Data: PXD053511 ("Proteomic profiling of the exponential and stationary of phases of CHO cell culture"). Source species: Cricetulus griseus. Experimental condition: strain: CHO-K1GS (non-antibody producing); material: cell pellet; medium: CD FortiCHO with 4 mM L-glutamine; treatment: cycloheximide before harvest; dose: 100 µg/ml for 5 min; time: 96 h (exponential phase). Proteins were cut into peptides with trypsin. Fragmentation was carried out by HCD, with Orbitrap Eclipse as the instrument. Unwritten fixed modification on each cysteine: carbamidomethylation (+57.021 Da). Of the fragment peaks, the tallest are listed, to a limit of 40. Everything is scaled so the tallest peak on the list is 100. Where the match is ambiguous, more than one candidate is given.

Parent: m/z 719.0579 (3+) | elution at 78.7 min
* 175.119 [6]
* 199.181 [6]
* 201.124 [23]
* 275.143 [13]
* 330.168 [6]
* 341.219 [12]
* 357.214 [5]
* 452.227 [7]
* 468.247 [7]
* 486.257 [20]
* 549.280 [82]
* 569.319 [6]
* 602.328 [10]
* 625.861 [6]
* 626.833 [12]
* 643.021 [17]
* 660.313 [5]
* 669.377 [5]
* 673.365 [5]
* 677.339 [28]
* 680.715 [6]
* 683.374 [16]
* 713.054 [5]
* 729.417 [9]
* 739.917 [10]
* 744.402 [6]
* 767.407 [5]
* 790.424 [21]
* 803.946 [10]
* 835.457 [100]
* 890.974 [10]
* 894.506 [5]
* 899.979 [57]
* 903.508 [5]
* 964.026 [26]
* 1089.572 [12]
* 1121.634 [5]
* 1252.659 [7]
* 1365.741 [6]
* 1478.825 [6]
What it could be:
1. DLKEPDRIVGELLQPGGYR - 99%
Chemical formula: C95H155N27O30
Mass error: +4.0 ppm
Intensity explained: 87%
Bond coverage: 12 of 18
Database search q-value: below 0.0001
Precursor neutral mass: 2154.152 Da
Assigned peaks: 175.119 y(1); 201.124 a(2); 275.143 y(5)++; 357.214 b(3); 452.227 y(4); 468.247 b(4)-H2O; 486.257 b(4); 549.280 y(5); 626.833 b(11)++; 643.021 y(17)+++; 660.313 y(6)-NH3; 677.339 y(6); 680.715 y(18)+++; 683.374 b(12)++; 713.054 precursor-H2O+++; 729.417 y(13)++; 739.917 b(13)++; 790.424 y(7); 803.946 b(14)++; 835.457 y(15)++; 890.974 y(16)-H2O++; 899.979 y(16)++; 903.508 y(8); 964.026 y(17)++; 1089.572 y(10); 1252.659 b(11); 1365.741 b(12); 1478.825 b(13)